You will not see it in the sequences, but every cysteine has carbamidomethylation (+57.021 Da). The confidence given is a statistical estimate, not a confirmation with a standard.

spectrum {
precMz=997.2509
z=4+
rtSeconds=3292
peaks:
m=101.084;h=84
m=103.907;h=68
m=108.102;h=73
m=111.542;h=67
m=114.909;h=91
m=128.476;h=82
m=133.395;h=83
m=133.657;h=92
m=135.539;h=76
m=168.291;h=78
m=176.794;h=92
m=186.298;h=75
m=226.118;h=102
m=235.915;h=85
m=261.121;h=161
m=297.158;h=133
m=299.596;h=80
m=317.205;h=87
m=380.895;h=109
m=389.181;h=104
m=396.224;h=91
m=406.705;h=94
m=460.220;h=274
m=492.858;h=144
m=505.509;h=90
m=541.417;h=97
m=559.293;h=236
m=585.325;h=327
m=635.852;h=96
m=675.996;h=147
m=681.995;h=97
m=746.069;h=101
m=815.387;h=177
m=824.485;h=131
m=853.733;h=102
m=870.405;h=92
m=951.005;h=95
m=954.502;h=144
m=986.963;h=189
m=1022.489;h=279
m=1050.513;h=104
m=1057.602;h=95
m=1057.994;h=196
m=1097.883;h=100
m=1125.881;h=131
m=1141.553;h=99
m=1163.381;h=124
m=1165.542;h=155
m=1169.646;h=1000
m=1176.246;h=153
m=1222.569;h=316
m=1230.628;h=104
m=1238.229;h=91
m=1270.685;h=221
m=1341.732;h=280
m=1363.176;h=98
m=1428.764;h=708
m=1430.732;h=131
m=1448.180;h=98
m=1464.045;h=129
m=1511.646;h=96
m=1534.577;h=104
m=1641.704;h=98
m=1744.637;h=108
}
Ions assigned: y(6) (824.485), y(9) (1169.646), y(9)++ (585.325), y(10) (1270.685), y(10)++ (635.852), y(11) (1341.732), y(12) (1428.764), b(2) (261.121), b(3) (389.181), b(4) (460.220), b(5) (559.293), b(17)++ (986.963), b(18)++ (1022.489), b(19)++ (1057.994), b(21)++ (1165.542), b(22)++ (1222.569), y(7)-NH3 (954.502), b(27)-H2O++ (1448.180), int(PQ) (226.118), int(PQA) (297.158), int(PQAV) (396.224)
Top candidate: YPQAVFLEVDVHQCQGTAATNNISATPTFLFFRNK via the M+1 peak (prob. 85%); else other (prob. 15%)
PTMs: only the fixed ones | Formula: C180H270N48O53S | Theoretical neutral mass: 3983.9629 Da | Source protein: Thioredoxin-like protein 1 (TXNL1, O43396) | Species: Homo sapiens | Precursor neutral mass: 3984.974 Da (M+1 peak)

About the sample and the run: The sample was taken from Homo sapiens. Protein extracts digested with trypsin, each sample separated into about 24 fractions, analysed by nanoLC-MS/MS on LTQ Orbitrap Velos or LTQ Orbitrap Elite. The protease here was trypsin. The peptide ions were fragmented by HCD.